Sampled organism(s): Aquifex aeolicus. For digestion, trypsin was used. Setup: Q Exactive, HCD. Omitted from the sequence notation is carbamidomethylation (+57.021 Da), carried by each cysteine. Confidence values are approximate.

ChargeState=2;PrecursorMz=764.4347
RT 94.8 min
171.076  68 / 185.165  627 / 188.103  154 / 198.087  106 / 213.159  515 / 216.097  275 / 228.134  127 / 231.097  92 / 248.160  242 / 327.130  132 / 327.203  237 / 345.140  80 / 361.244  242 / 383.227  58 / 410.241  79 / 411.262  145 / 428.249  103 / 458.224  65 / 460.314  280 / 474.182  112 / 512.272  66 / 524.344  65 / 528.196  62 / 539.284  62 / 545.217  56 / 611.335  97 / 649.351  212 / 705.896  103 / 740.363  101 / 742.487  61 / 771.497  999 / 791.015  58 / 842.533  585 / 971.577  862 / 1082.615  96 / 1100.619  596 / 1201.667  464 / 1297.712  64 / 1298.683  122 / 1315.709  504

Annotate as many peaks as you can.
m/z 248.160: y2 +TK
m/z 361.244: y3 +I
m/z 460.314: y4 +V
m/z 771.497: y7 +PTI
m/z 842.533: y8 +A
m/z 971.577: y9 +E
m/z 1100.619: y10 +E
m/z 1201.667: y11 +T
m/z 1315.709: y12 +N
m/z 213.159: b2 +VL
m/z 327.203: b3 +N
m/z 428.249: b4 +T
m/z 1082.615: y10-H2O
m/z 1298.683: y12-NH3
m/z 649.351: y12-H2O 2+
m/z 705.896: y13-H2O 2+
m/z 410.241: b4-H2O
m/z 539.284: b5-H2O
m/z 185.165: a2
m/z 188.103: internal-NT-CO
m/z 198.087: internal-NT-H2O
m/z 216.097: internal-NT
m/z 228.134: internal-LN
m/z 231.097: internal-TE
m/z 327.130: internal-NTE-H2O
m/z 345.140: internal-NTE
m/z 383.227: internal-APTI
m/z 411.262: internal-PTIV
m/z 458.224: internal-LNTE
m/z 474.182: internal-NTEE
m/z 524.344: internal-PTIVI

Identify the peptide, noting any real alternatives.
VLNTEEAPTIVITK (near certain, 99%)

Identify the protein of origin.
Riboflavin biosynthesis protein RibD (ribD, O66534), residues 235 to 248.

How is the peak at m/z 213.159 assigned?
The ion observed at m/z 213.159 is b2. It represents the first 2 residues (VL), charge 1+.